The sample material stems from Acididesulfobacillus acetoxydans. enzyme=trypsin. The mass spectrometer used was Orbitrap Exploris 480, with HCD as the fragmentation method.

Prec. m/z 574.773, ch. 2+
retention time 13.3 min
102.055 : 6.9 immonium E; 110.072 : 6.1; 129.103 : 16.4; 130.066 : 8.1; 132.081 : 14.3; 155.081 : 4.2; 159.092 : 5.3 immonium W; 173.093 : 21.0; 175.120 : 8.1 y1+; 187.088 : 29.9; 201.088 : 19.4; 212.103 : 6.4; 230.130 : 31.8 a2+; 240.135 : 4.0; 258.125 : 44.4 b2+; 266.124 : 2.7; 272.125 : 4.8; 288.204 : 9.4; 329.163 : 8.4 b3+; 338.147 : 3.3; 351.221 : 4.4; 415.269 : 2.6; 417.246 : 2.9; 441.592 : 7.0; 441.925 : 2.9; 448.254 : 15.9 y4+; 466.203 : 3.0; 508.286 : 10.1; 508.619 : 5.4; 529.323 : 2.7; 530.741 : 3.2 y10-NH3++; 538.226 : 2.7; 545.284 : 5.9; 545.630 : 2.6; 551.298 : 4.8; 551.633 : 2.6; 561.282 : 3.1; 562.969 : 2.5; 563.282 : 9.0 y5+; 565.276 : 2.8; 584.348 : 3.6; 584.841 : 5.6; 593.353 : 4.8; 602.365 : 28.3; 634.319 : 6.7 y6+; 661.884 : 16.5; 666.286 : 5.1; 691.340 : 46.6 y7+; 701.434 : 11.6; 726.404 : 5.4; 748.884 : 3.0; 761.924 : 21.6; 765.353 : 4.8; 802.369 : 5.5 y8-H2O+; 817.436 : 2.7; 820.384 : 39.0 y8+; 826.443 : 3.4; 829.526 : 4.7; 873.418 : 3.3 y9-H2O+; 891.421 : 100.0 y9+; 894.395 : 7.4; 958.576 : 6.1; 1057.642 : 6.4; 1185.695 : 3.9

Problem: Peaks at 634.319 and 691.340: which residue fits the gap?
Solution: The peaks are 57.021 apart, matching glycine (G) with residue mass 57.021.

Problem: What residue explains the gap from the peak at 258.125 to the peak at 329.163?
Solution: With a residue mass of 71.037, alanine (A) matches the gap of 71.038.

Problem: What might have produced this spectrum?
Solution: AWAEGADSVSR [almost certain, 99%]
Another precursor seems to contribute: AEAEHQVEKVGKELR, 3+, precursor 574.98. Ions: 201.088 is b2+ | 272.125 is b3+ | 288.204 is y2+ | 417.246 is y3+ | 538.226 is b5+ | 602.365 is y5+ | 666.286 is b6+ | 701.434 is y6+ | 765.353 is b7+ | 829.526 is y7+ | 894.395 is b8+ | 958.576 is y8+ | 1057.642 is y9+ | 1185.695 is y10+